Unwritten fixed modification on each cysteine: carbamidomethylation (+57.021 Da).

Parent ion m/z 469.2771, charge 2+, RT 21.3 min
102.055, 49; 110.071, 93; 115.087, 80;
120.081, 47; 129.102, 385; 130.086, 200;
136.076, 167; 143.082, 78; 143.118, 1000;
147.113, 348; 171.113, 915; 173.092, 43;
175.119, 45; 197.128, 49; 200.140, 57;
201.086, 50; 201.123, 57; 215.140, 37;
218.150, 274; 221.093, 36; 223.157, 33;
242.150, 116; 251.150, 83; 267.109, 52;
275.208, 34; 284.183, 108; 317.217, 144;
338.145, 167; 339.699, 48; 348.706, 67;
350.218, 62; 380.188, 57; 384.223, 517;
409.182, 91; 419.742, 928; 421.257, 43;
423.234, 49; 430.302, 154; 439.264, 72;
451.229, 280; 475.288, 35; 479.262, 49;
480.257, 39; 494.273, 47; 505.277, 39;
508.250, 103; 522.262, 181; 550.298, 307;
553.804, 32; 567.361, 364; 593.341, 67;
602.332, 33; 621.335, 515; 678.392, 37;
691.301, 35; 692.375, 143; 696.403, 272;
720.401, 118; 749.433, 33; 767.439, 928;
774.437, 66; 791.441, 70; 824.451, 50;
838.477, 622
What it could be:
1) VAAEHLVAK (confidence 0.99)
Calculated mass: 936.5393 Da
Precursor error: +0.4 ppm
Explained intensity: 86%
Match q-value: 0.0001
Order not shown by the fragments: none
Peaks accounted for: 102.055 -> Imm-E | 110.071 -> Imm-H | 115.087 -> AA-CO internal | 129.102 -> y1-H2O | 130.086 -> y1-NH3 | 143.082 -> AA internal | 143.118 -> a2 | 147.113 -> y1 | 171.113 -> b2 | 173.092 -> AE-CO internal | 200.140 -> y2-H2O | 201.086 -> AE internal | 201.123 -> y2-NH3 | 218.150 -> y2 | 223.157 -> HL-CO internal | 242.150 -> b3 | 251.150 -> HL internal | 267.109 -> EH internal | 284.183 -> y5²⁺ | 317.217 -> y3 | 338.145 -> AEH internal | 339.699 -> y6-H2O²⁺ | 348.706 -> y6²⁺ | 350.218 -> HLV internal | 384.223 -> y7²⁺ | 409.182 -> AAEH internal | 419.742 -> y8²⁺ | 421.257 -> HLVA internal | 430.302 -> y4 | 451.229 -> AEHL internal | 479.262 -> EHLV internal | 480.257 -> a5 | 508.250 -> b5 | 567.361 -> y5 | 593.341 -> a6 | 621.335 -> b6 | 678.392 -> y6-H2O | 696.403 -> y6 | 720.401 -> b7 | 749.433 -> y7-H2O | 767.439 -> y7 | 791.441 -> b8 | 838.477 -> y8

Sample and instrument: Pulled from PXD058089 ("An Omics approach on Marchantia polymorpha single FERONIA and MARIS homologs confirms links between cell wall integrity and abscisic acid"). Biological source: Marchantia polymorpha. Sample details: run type: fraction series; material: thallus with rhizoids; pooled conditions: Tak-1, Tak-2, Mpfer-1, Mpmri-1; extract: strong cation exchange fractionation; fraction: SCX fraction 7. Enzymatic digestion was performed using trypsin. MS/MS on Q Exactive Plus, fragmentation by HCD.